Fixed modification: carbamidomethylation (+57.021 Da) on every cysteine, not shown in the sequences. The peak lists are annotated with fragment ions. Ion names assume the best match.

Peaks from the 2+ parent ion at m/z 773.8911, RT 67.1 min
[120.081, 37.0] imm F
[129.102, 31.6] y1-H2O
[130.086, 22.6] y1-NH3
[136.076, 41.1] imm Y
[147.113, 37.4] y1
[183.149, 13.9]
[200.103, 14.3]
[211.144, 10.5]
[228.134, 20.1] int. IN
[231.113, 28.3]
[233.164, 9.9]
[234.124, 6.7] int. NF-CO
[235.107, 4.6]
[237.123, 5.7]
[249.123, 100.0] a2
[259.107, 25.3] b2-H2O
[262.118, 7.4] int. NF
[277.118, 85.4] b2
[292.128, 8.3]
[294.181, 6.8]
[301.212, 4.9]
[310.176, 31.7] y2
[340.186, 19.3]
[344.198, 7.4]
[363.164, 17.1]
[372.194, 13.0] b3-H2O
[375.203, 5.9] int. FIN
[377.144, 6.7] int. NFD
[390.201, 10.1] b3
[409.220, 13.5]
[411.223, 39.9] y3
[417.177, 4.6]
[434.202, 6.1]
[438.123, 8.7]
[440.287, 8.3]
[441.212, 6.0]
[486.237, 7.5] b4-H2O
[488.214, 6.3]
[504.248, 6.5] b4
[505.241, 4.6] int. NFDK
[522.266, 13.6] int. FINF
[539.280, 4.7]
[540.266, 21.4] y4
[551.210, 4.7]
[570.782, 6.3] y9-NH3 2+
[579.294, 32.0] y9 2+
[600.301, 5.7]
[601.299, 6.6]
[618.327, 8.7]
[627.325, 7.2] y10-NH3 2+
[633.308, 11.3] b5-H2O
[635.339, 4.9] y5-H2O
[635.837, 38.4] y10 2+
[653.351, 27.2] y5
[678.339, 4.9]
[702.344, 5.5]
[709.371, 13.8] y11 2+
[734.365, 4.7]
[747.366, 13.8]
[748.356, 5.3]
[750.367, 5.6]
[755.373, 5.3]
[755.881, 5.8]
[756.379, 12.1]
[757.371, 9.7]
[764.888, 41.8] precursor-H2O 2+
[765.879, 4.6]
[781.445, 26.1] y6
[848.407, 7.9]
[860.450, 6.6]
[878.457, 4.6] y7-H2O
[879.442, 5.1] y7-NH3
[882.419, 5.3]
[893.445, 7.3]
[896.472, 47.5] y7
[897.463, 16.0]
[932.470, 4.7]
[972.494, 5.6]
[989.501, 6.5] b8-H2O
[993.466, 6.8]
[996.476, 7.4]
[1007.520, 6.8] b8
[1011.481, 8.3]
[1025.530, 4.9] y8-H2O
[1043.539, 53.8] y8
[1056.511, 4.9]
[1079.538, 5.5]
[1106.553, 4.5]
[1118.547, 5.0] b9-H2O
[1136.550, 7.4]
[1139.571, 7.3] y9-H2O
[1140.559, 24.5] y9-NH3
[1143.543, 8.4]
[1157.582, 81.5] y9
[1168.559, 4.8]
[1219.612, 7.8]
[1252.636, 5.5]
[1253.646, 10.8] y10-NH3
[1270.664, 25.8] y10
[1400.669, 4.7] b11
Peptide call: EFINFDKLETYK - very high
PTMs: none; Molecular formula: C73H107N15O22; Error: -2.5 ppm; Explained intensity: 71%; Source protein: Xaa-Pro aminopeptidase (pepP, D8DZF0); Protein positions: 461-472; Protein's organism: Segatella baroniae; Measured neutral mass: 1545.768 Da

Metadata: The sample material stems from Segatella baroniae B14. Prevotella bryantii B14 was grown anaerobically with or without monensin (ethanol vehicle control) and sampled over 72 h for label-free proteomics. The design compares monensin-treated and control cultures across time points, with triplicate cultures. Recorded for this sample: strain: B14; material: cells; medium: M2-B. Peptides were generated by digestion with trypsin. The measurements used Q Exactive HF as the mass spectrometer and HCD for fragmentation.